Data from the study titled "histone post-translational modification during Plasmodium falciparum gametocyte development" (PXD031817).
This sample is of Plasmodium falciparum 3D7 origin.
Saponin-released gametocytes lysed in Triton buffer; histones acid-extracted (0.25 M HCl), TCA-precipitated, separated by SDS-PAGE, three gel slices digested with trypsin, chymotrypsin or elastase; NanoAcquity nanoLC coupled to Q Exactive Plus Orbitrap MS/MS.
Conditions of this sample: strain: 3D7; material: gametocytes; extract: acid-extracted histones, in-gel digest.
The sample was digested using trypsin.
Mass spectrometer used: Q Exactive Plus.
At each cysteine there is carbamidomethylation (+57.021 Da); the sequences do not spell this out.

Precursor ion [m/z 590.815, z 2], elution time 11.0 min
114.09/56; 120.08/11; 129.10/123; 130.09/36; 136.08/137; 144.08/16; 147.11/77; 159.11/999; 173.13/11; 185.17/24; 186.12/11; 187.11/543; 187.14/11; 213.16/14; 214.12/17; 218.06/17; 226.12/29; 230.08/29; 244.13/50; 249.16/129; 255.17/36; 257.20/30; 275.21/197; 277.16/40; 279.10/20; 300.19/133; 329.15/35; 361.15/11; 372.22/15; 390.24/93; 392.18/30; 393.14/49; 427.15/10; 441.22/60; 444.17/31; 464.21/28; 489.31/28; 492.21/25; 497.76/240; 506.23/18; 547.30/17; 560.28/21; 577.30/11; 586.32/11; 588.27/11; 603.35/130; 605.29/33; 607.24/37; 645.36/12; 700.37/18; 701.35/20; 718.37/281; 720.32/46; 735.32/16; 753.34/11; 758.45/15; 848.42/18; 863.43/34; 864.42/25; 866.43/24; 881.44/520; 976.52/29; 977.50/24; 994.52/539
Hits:
- SVLYDNVDKK (99%)
Modified residues: none
Formula: C52H85N13O18
Cleavages seen: 9 of 9
Taxon: Plasmodium falciparum
Observed mass: 1179.615 Da
Order not shown by the fragments: none
Explained peaks: 129.10 is y1-H2O+; 130.09 is y1-NH3+; 136.08 is Imm-Y; 147.11 is y1+; 159.11 is a2+; 185.17 is internal-VL-CO; 186.12 is internal-NV-CO; 187.11 is b2+; 213.16 is internal-VL; 214.12 is internal-NV; 230.08 is internal-DN; 244.13 is internal-DK; 249.16 is internal-LY-CO; 257.20 is y2-H2O+; 275.21 is y2+; 277.16 is internal-LY; 279.10 is internal-YD; 300.19 is b3+; 329.15 is internal-DNV; 372.22 is y3-H2O+; 390.24 is y3+; 392.18 is internal-LYD; 393.14 is internal-YDN; 441.22 is y7++; 444.17 is internal-DNVD; 489.31 is y4+; 492.21 is internal-YDNV; 497.76 is y8++; 506.23 is internal-LYDN; 547.30 is y9++; 560.28 is b5-H2O+; 586.32 is y5-NH3+; 603.35 is y5+; 700.37 is y6-H2O+; 701.35 is y6-NH3+; 718.37 is y6+; 863.43 is y7-H2O+; 864.42 is y7-NH3+; 881.44 is y7+; 976.52 is y8-H2O+; 977.50 is y8-NH3+; 994.52 is y8+